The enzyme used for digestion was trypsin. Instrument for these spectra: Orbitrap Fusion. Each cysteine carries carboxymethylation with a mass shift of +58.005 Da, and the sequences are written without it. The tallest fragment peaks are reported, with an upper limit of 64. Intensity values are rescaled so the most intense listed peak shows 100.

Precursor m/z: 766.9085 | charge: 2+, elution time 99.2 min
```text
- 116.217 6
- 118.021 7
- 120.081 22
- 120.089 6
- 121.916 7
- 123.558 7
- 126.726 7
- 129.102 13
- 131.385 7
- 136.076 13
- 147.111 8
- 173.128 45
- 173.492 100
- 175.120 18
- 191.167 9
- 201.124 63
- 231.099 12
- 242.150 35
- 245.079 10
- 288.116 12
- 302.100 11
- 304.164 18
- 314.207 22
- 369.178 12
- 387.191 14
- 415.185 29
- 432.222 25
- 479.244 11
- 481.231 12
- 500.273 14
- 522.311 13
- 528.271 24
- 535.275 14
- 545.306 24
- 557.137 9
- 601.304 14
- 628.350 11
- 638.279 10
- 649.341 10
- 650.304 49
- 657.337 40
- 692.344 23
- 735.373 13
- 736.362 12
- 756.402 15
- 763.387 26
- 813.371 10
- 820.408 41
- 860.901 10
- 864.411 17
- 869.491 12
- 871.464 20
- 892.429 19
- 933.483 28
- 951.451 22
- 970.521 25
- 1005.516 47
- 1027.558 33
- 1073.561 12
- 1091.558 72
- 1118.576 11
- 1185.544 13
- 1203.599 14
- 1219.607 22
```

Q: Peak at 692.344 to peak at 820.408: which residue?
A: Observed difference: 128.064. Matching residue: glutamine (Q). Residue mass: 128.059.

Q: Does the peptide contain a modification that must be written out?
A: Yes, the peptide has oxidation on M9.

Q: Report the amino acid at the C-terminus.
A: That is arginine (R).

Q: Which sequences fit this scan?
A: SLLQGTIQM(+15.99)IQER
Match confidence: 99%

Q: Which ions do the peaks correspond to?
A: 173.128 (a2), 175.120 (y1), 201.124 (b2), 304.164 (y2), 314.207 (b3), 432.222 (y3), 528.271 (y4-NH3), 545.306 (y4), 601.304 (y10-H2O(2+)), 692.344 (y5), 756.402 (y6-CH4SO), 820.408 (y6), 869.491 (y7-CH4SO), 933.483 (y7), 970.521 (b9-H2O), 1027.558 (y9-CH4SO), 1073.561 (y9-H2O), 1091.558 (y9), 1219.607 (y10)

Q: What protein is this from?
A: Cell surface hyaluronidase CEMIP2 (CEMIP2, Q9UHN6), residues 321 to 333.

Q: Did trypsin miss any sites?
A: Missed sites: 0.

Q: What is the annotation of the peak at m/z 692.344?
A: m/z 692.344 is assigned as y5, that is, the last 5 residues (MIQER), charge 1+.